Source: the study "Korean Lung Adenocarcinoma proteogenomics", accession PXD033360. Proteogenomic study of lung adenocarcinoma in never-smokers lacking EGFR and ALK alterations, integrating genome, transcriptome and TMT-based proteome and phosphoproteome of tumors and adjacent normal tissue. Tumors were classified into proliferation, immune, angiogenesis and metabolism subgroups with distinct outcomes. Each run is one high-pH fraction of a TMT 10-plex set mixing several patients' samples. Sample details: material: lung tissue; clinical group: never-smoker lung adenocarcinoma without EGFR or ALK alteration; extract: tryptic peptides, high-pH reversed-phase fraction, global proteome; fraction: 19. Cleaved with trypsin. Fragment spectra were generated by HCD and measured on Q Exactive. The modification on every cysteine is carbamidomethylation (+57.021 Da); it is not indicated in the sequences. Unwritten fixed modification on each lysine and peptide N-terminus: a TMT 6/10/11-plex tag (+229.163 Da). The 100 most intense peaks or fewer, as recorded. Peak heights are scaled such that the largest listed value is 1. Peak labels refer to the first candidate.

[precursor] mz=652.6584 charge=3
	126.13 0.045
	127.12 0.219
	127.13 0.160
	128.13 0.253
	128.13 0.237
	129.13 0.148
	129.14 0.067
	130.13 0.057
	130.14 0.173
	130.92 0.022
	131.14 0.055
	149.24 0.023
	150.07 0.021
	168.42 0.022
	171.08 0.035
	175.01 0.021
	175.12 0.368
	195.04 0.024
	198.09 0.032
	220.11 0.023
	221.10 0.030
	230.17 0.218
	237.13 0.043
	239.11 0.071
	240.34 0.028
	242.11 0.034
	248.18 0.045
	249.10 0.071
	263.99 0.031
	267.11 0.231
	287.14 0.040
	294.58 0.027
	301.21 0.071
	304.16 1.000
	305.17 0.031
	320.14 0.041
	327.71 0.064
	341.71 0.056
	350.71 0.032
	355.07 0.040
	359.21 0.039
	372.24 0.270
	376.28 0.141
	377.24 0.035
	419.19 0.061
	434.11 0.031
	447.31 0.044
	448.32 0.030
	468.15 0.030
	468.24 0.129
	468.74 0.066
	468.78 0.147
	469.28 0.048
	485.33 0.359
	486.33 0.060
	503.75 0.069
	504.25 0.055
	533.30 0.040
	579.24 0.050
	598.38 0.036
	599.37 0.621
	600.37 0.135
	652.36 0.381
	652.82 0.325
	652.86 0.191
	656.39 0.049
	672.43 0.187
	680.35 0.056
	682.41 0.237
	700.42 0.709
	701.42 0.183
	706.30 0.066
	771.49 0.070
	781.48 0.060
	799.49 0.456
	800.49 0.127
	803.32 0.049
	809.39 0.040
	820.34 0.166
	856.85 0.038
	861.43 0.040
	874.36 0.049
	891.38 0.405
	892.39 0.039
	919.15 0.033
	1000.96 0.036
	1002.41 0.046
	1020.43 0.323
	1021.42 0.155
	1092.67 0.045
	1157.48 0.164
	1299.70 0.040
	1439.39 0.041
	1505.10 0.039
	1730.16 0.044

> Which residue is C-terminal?
R, arginine.

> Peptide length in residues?
Its length is 16 residues.

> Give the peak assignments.
175.12	y1+ +R
304.16	y2+ +E
419.19	y3+ +D
706.30	y6+ +GTE
820.34	y7+ +N
891.38	y8+ +A
1020.43	y9+ +E
1157.48	y10+ +H
579.24	y10++
301.21	b1+ +A
372.24	b2+ +A
485.33	b3+ +L
599.37	b4+ +N
700.42	b5+ +T
799.49	b6+ +V
468.78	b7++ +H
533.30	b8++ +E
287.14	y2-NH3+
803.32	y7-NH3+
874.36	y8-NH3+
1002.41	y9-H2O+
682.41	b5-H2O+
781.48	b6-H2O+
672.43	a5+
771.49	a6+
237.13	VH internal
239.11	HE-CO internal
249.10	HE-H2O internal
267.11	HE internal
230.17	tag ion
126.13	reporter
127.12	reporter
127.13	reporter
128.13	reporter
128.13	reporter
129.13	reporter
129.14	reporter
130.13	reporter
130.14	reporter
131.14	reporter
305.17	y2+ isotope
469.28	b7++ isotope
486.33	b3+ isotope
600.37	b4+ isotope
701.42	b5+ isotope
800.49	b6+ isotope
892.39	y8+ isotope
1021.42	y9+ isotope

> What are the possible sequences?
AALNTVHEANGTEDER
Confidence: confident, 99%
Other contenders: n/a

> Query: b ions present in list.
b1, b2, b3, b4, b5, b6, b7 and b8.